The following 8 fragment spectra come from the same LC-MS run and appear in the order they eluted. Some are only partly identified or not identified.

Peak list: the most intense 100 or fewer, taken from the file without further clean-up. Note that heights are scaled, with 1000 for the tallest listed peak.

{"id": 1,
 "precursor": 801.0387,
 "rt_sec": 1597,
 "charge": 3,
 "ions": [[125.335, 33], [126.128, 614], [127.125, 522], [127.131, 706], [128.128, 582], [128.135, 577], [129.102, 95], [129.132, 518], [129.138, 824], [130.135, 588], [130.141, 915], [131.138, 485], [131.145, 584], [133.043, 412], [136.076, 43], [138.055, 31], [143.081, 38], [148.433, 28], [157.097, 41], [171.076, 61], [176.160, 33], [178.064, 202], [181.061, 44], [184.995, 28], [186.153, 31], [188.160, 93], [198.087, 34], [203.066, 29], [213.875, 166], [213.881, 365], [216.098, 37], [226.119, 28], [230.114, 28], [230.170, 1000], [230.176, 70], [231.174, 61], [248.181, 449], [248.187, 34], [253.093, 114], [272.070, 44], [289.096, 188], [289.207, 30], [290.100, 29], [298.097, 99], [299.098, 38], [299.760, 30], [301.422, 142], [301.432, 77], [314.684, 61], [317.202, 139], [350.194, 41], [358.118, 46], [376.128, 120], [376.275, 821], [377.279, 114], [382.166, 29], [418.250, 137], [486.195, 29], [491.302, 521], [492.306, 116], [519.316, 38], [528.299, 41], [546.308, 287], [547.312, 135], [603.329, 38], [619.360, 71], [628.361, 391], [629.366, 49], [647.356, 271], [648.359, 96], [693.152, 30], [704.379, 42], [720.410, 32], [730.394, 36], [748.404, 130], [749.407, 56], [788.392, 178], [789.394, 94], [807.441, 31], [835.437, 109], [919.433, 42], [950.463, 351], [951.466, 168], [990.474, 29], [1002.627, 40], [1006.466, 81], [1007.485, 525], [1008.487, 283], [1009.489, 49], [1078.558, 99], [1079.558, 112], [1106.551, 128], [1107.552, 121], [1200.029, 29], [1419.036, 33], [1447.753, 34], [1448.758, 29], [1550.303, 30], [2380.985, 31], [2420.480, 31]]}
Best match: [TMT6plex]-STQTTSDGVC[Carbamidomethyl]QSMC[Carbamidomethyl]HDK[TMT6plex] via the M+1 peak
Probability correct: 98%
Calculated monoisotopic mass: 2399.0921 Da
Explained intensity: 85%
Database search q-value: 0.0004
Fragment ions: reporter ion at 126.128, reporter ion at 127.125, reporter ion at 127.131, reporter ion at 128.128, reporter ion at 128.135, internal GV-CO at 129.102, reporter ion at 129.132, reporter ion at 129.138, reporter ion at 130.135, reporter ion at 130.141, reporter ion at 131.138, reporter ion at 131.145, C(cam) immonium at 133.043, internal GV at 157.097, internal QS-H2O at 198.087, internal SD at 203.066, internal QS at 216.098, internal TQ at 230.114, cleaved tag at 230.170, cleaved tag isotope at 231.174, internal HD at 253.093, internal C[Carbamidomethyl]Q at 289.096, a1+ at 289.207, internal C[Carbamidomethyl]Q isotope at 290.100, internal C[Carbamidomethyl]H at 298.097, internal C[Carbamidomethyl]H isotope at 299.098, y3++ at 314.684, b1+ at 317.202, internal C[Carbamidomethyl]QS-H2O at 358.118, internal C[Carbamidomethyl]QS at 376.128, y1+ at 376.275, y1+ isotope at 377.279, b2+ at 418.250, y2+ at 491.302, y2+ isotope at 492.306, b3-H2O+ at 528.299, b3+ at 546.308, b3+ isotope at 547.312, a4+ at 619.360, y3+ at 628.361, y3+ isotope at 629.366, b4+ at 647.356, b4+ isotope at 648.359, a5+ at 720.410, b5-H2O+ at 730.394, b5+ at 748.404, b5+ isotope at 749.407, y4+ at 788.392, y4+ isotope at 789.394, a6+ at 807.441, b6+ at 835.437, y5+ at 919.433, b7+ at 950.463, b7+ isotope at 951.466, y6+ at 1006.466, b8+ at 1007.485, b8+ isotope at 1008.487, b8+ 2nd isotope at 1009.489, a9+ at 1078.558, a9+ isotope at 1079.558, b9+ at 1106.551, b9+ isotope at 1107.552

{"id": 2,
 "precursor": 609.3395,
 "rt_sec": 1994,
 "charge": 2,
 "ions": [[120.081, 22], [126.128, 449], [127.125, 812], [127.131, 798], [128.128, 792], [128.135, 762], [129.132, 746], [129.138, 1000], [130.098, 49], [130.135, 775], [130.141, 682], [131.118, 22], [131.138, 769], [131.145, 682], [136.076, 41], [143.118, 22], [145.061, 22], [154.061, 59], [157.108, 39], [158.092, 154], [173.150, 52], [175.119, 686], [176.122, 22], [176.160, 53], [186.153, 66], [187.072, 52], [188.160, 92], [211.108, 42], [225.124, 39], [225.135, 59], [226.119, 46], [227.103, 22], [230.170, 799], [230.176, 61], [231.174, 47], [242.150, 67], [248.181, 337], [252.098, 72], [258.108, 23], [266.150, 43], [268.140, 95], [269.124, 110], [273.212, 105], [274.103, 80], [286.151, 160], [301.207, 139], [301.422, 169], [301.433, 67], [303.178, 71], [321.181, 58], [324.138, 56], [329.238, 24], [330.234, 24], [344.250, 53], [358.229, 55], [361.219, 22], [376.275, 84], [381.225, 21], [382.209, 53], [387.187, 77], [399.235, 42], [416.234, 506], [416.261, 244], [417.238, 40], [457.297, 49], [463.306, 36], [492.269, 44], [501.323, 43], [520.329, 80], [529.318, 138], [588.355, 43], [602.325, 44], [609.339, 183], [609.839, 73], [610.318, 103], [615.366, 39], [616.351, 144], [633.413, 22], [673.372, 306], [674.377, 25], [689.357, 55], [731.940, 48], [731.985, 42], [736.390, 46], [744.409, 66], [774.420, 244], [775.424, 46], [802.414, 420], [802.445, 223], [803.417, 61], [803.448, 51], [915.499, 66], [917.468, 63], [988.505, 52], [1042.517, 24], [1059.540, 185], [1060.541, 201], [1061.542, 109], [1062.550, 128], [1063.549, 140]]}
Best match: [TMT6plex]-ADLSGELQR
Probability correct: 99%
Calculated monoisotopic mass: 1216.6615 Da
Explained intensity: 80%
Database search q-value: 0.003
Fragment ions: reporter ion at 126.128, reporter ion at 127.125, reporter ion at 127.131, reporter ion at 128.128, reporter ion at 128.135, reporter ion at 129.132, reporter ion at 129.138, reporter ion at 130.135, reporter ion at 130.141, reporter ion at 131.138, reporter ion at 131.145, internal SG at 145.061, y1-H2O+ at 157.108, y1-NH3+ at 158.092, y1+ at 175.119, y1+ isotope at 176.122, internal GE at 187.072, cleaved tag at 230.170, cleaved tag isotope at 231.174, internal LQ at 242.150, a1+ at 273.212, internal SGE at 274.103, y2-NH3+ at 286.151, b1+ at 301.207, y2+ at 303.178, internal LSGE at 387.187, y3-NH3+ at 399.235, b2+ at 416.234, y3+ at 416.261, b2+ isotope at 417.238, a3+ at 501.323, b3+ at 529.318, a4+ at 588.355, y5+ at 602.325, precursor++ at 609.339, precursor++ isotope at 609.839, b4+ at 616.351, b5+ at 673.372, b5+ isotope at 674.377, y6+ at 689.357, a6+ at 774.420, a6+ isotope at 775.424, b6+ at 802.414, y7+ at 802.445, b6+ isotope at 803.417, y7+ isotope at 803.448, b7+ at 915.499, y8+ at 917.468

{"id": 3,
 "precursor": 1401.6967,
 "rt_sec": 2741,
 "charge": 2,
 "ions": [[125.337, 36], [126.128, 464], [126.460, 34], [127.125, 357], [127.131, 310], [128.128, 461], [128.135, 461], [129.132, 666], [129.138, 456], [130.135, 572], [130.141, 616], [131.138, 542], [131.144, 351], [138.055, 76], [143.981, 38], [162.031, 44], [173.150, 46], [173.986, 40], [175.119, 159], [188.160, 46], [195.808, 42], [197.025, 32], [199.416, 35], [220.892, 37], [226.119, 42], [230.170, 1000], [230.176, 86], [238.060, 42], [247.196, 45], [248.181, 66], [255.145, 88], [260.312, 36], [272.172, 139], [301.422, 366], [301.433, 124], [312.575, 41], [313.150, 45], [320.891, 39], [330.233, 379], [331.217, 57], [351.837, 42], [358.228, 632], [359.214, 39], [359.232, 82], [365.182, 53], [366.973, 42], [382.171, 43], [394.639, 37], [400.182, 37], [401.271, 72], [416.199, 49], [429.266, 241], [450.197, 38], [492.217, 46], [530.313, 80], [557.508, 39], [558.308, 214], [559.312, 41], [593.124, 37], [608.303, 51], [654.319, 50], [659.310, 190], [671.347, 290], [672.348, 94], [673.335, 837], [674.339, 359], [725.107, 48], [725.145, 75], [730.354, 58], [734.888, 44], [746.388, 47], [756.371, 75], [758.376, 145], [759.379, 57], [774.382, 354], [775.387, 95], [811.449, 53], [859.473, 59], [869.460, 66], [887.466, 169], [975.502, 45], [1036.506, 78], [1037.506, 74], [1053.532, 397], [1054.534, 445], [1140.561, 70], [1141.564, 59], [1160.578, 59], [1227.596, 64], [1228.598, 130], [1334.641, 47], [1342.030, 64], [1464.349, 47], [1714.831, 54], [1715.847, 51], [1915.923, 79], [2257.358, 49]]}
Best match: [TMT6plex]-QAEDTISNASSQLSSPPTSPQSSPR via the M+1 peak
Probability correct: 90%
Alternatives: [TMT6plex]-QAEDTISNASSQ[Deamidated]LSSPPTSPQSSPR (5%)
The extra dalton could be deamidation or an isotope peak.
Calculated monoisotopic mass: 2800.3678 Da
Explained intensity: 82%
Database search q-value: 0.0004
Fragment ions for the leading candidate: reporter ion at 126.128, reporter ion at 127.125, reporter ion at 127.131, reporter ion at 128.128, reporter ion at 128.135, reporter ion at 129.132, reporter ion at 129.138, reporter ion at 130.135, reporter ion at 130.141, reporter ion at 131.138, reporter ion at 131.144, y1+ at 175.119, internal PQ at 226.119, cleaved tag at 230.170, y2-NH3+ at 255.145, y2+ at 272.172, internal SPQ at 313.150, a1+ at 330.233, b1+ at 358.228, b1+ isotope at 359.232, internal SPQS at 400.182, a2+ at 401.271, b2+ at 429.266, a3+ at 530.313, b3+ at 558.308, b3+ isotope at 559.312, internal PPTSPQ at 608.303, y6-NH3+ at 654.319, y6+ at 671.347, y6+ isotope at 672.348, b4+ at 673.335, b4+ isotope at 674.339, a5+ at 746.388, b5-H2O+ at 756.371, y7+ at 758.376, y7+ isotope at 759.379, b5+ at 774.382, b5+ isotope at 775.387, a6+ at 859.473, b6-H2O+ at 869.460, b6+ at 887.466, y10-NH3+ at 1036.506, y10-NH3+ isotope at 1037.506, y10+ at 1053.532, y10+ isotope at 1054.534, y11+ at 1140.561, y11+ isotope at 1141.564, y12+ at 1227.596, b10-H2O+ at 1228.598

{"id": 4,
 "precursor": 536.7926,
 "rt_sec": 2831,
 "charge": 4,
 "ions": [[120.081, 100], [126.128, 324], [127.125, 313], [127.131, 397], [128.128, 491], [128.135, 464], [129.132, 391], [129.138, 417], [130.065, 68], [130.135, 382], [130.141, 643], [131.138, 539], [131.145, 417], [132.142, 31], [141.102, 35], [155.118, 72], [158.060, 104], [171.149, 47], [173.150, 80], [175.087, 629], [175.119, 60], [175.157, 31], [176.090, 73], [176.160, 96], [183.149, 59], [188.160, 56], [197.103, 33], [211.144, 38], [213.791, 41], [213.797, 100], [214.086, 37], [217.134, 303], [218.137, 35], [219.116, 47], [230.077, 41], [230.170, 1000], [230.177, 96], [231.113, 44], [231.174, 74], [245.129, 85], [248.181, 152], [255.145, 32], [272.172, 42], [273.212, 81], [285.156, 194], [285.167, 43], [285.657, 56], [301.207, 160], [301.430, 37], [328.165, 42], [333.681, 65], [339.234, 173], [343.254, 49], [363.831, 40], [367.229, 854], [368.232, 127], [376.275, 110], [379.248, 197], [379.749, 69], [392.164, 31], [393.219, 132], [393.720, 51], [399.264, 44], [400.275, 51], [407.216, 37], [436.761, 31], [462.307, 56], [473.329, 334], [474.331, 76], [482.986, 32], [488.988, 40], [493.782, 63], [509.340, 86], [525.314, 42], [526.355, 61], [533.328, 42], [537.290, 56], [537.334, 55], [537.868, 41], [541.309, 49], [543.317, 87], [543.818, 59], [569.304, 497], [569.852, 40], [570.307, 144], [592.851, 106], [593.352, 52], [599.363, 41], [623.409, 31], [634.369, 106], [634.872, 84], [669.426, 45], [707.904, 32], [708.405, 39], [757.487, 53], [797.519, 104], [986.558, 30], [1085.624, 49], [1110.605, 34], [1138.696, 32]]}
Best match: [TMT6plex]-HW[Oxidation]PFM[Oxidation]VVNDAGRPK[TMT6plex]
Probability correct: 75%
Alternatives: anything else (25%)
Fragment ions: F immonium at 120.081, reporter ion at 126.128, reporter ion at 127.125, reporter ion at 127.131, reporter ion at 128.128, reporter ion at 128.135, reporter ion at 129.132, reporter ion at 129.138, reporter ion at 130.135, reporter ion at 130.141, reporter ion at 131.138, reporter ion at 131.145, reporter ion isotope at 132.142, cleaved tag at 230.170, cleaved tag isotope at 231.174, b2++ at 285.156, internal AGR at 285.167, b2++ isotope at 285.657, b3++ at 333.681, a1+ at 339.234, b1+ at 367.229, b1+ isotope at 368.232, y1+ at 376.275, y5++ at 379.248, y5++ isotope at 379.749, internal PFM[Oxidation] at 392.164, b4++ at 407.216, y6++ at 436.761, y2+ at 473.329, y2+ isotope at 474.331, y7++ at 493.782, a2+ at 541.309, y8++ at 543.317, y8++ isotope at 543.818, b2+ at 569.304, b2+ isotope at 570.307, y9++ at 592.851, y9++ isotope at 593.352, y4-NH3+ at 669.426, y5+ at 757.487, y7+ at 986.558, y8+ at 1085.624

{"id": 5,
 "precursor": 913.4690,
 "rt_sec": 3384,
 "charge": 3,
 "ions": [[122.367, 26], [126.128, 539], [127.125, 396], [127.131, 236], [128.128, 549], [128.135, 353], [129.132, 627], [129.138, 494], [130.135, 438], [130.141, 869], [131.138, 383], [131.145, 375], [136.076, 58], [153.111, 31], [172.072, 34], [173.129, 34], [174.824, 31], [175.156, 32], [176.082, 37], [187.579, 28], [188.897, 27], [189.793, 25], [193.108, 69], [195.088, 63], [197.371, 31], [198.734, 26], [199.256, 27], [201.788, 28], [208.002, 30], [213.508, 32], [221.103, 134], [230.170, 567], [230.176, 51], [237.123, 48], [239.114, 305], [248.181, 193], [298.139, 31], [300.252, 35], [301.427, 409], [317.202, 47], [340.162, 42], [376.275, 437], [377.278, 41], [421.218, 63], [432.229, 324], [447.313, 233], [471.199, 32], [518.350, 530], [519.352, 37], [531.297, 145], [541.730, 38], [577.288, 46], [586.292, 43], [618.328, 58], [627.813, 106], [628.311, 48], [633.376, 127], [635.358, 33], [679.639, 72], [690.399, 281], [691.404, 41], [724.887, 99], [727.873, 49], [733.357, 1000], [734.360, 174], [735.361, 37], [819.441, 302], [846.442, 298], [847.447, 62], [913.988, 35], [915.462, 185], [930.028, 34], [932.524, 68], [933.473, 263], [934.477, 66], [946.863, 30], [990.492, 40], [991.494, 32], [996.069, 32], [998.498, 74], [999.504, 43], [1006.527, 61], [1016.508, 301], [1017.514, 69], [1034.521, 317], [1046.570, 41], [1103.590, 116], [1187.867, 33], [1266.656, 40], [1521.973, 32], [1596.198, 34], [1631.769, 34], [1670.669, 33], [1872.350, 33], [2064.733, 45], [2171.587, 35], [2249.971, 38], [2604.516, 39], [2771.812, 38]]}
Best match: [TMT6plex]-SDVSDISTHTVTYGNIEGN[Deamidated]AAK[TMT6plex]
Probability correct: 99%
Calculated monoisotopic mass: 2737.3812 Da
Explained intensity: 84%
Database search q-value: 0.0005
Fragment ions: reporter ion at 126.128, reporter ion at 127.125, reporter ion at 127.131, reporter ion at 128.128, reporter ion at 128.135, reporter ion at 129.132, reporter ion at 129.138, reporter ion at 130.135, reporter ion at 130.141, reporter ion at 131.138, reporter ion at 131.145, Y immonium at 136.076, internal GN at 172.072, internal TH-H2O at 221.103, cleaved tag at 230.170, internal TH at 239.114, b1+ at 317.202, internal THT at 340.162, y1+ at 376.275, y1+ isotope at 377.278, b2+ at 432.229, y2+ at 447.313, y3+ at 518.350, y3+ isotope at 519.352, b3+ at 531.297, b9-H2O++ at 577.288, b9++ at 586.292, b4+ at 618.328, b10-H2O++ at 627.813, b10-H2O++ isotope at 628.311, y4+ at 633.376, y5+ at 690.399, y5+ isotope at 691.404, y12-H2O++ at 724.887, b12-H2O++ at 727.873, b5+ at 733.357, b5+ isotope at 734.360, b5+ 2nd isotope at 735.361, y6+ at 819.441, b6+ at 846.442, b6+ isotope at 847.447, b7-H2O+ at 915.462, y7+ at 932.524, b7+ at 933.473, b7+ isotope at 934.477, a8+ at 1006.527, b8-H2O+ at 1016.508, b8-H2O+ isotope at 1017.514, b8+ at 1034.521, y8+ at 1046.570, y9+ at 1103.590, y10+ at 1266.656

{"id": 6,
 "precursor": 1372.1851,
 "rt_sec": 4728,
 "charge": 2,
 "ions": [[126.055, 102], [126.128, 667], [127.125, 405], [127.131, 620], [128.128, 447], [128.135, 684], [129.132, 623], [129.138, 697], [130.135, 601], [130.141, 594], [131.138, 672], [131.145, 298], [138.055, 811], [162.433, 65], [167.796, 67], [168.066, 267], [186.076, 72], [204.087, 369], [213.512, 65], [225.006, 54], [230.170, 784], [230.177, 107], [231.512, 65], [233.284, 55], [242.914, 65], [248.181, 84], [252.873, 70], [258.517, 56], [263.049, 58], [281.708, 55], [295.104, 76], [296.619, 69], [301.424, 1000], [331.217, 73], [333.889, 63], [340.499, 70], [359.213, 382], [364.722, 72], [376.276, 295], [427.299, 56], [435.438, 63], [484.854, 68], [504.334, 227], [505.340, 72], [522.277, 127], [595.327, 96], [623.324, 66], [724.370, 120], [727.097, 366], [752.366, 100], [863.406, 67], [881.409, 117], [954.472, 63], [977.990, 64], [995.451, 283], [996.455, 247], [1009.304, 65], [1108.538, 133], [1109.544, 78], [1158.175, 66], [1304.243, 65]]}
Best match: [TMT6plex]-EYTEENIQLVADGC[Carbamidomethyl]C[Carbamidomethyl]NLQK[TMT6plex] via the M+1 peak
Probability correct: 98%
Calculated monoisotopic mass: 2741.3406 Da
Explained intensity: 67%
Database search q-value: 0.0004
Fragment ions: reporter ion at 126.128, reporter ion at 127.125, reporter ion at 127.131, reporter ion at 128.128, reporter ion at 128.135, reporter ion at 129.132, reporter ion at 129.138, reporter ion at 130.135, reporter ion at 130.141, reporter ion at 131.138, reporter ion at 131.145, cleaved tag at 230.170, a1+ at 331.217, b1+ at 359.213, y1+ at 376.276, y2+ at 504.334, y2+ isotope at 505.340, b2+ at 522.277, a3+ at 595.327, b3+ at 623.324, a4+ at 724.370, b4+ at 752.366, b5-H2O+ at 863.406, b5+ at 881.409, b6+ at 995.451, b6+ isotope at 996.455, b7+ at 1108.538, b7+ isotope at 1109.544

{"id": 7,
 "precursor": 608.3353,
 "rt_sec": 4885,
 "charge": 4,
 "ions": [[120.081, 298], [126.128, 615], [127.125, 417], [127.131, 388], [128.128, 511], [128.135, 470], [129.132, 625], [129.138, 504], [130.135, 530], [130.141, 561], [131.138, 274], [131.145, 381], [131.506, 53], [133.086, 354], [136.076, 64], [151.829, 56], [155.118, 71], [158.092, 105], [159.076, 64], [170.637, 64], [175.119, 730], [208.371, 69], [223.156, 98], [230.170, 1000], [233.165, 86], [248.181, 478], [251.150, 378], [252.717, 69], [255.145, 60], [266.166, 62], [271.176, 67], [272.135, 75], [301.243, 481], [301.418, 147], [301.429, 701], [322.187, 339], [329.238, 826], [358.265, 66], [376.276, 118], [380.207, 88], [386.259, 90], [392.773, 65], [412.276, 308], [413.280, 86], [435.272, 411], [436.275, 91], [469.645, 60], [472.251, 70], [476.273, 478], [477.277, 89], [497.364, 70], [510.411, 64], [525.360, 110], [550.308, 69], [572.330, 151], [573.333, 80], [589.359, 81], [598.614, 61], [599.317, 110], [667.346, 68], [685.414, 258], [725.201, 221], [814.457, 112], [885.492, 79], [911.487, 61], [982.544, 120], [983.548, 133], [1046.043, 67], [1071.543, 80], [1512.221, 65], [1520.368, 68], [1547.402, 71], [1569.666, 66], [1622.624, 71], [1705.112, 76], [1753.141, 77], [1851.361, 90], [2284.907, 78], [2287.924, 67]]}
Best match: [TMT6plex]-VM[Oxidation]LTGTLSDRQPAELHLFR via the M+1 peak
Probability correct: 98%
Calculated monoisotopic mass: 2428.3100 Da
Explained intensity: 73%
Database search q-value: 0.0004
Fragment ions: F immonium at 120.081, reporter ion at 126.128, reporter ion at 127.125, reporter ion at 127.131, reporter ion at 128.128, reporter ion at 128.135, reporter ion at 129.132, reporter ion at 129.138, reporter ion at 130.135, reporter ion at 130.141, reporter ion at 131.138, reporter ion at 131.145, y1-NH3+ at 158.092, internal TG at 159.076, y1+ at 175.119, internal LH-CO at 223.156, cleaved tag at 230.170, internal LH at 251.150, internal DR at 272.135, a1+ at 301.243, y2+ at 322.187, b1+ at 329.238, b2-CH4SO+ at 412.276, b2-CH4SO+ isotope at 413.280, y3+ at 435.272, y3+ isotope at 436.275, internal LSDR at 472.251, b2+ at 476.273, b2+ isotope at 477.277, b3-CH4SO+ at 525.360, y4+ at 572.330, y4+ isotope at 573.333, b3+ at 589.359, y5+ at 685.414, y6+ at 814.457, y7+ at 885.492, y8+ at 982.544, y8+ isotope at 983.548

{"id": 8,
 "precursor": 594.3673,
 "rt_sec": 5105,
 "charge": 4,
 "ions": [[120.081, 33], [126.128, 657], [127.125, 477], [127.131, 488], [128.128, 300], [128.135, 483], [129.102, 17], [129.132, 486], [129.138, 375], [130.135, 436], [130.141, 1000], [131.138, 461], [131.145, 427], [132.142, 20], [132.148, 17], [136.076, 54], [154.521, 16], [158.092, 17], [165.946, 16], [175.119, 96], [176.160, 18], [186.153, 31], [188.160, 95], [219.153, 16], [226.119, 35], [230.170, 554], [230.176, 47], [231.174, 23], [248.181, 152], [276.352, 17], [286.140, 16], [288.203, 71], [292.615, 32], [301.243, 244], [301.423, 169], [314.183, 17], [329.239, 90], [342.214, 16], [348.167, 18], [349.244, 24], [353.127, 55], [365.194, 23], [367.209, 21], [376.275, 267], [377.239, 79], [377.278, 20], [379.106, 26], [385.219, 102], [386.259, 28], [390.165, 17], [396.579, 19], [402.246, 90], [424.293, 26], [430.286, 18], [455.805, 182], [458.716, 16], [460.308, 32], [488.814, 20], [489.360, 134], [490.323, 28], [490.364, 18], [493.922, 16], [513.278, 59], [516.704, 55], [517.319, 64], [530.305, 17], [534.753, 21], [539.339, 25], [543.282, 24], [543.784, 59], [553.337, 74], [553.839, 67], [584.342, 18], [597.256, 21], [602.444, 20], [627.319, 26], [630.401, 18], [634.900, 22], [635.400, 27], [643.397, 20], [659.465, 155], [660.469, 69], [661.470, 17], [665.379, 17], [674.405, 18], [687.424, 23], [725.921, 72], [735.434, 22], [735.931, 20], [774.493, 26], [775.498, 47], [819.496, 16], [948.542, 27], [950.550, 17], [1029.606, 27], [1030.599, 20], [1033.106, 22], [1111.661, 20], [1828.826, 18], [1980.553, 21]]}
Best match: [TMT6plex]-FLK[TMT6plex]EEPQRLDGLLK[TMT6plex] via the M+1 peak
Probability correct: 98%
Calculated monoisotopic mass: 2372.4400 Da
Explained intensity: 75%
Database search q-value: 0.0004
Fragment ions: F immonium at 120.081, reporter ion at 126.128, reporter ion at 127.125, reporter ion at 127.131, reporter ion at 128.128, reporter ion at 128.135, reporter ion at 129.132, reporter ion at 129.138, reporter ion at 130.135, reporter ion at 130.141, reporter ion at 131.138, reporter ion at 131.145, reporter ion isotope at 132.142, reporter ion isotope at 132.148, cleaved tag at 230.170, cleaved tag isotope at 231.174, internal LDG at 286.140, a1+ at 349.244, y1+ at 376.275, b1+ at 377.239, y1+ isotope at 377.278, internal RLD at 385.219, b3++ at 424.293, b4++ at 488.814, y2+ at 489.360, b2+ at 490.323, y2+ isotope at 490.364, internal QRLD at 513.278, b5++ at 553.337, b5++ isotope at 553.839, y3+ at 602.444, y9++ at 634.900, y9++ isotope at 635.400, y4+ at 659.465, y4+ isotope at 660.469, y4+ 2nd isotope at 661.470, b8-NH3++ at 735.434, b8-NH3++ isotope at 735.931, y5+ at 774.493, y5+ isotope at 775.498

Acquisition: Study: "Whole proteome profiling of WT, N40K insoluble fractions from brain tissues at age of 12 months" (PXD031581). Species of origin: Mus musculus. Conditions of this sample: run type: fraction series; material: hippocampus; time: 12 months of age; extract: RIPA-insoluble fraction (8 M urea, 2% SDS); tmt mix: wild type and N40K transgenic; fraction: 29. Digestion: trypsin. Instrument: Q Exactive HF (fragmentation by HCD).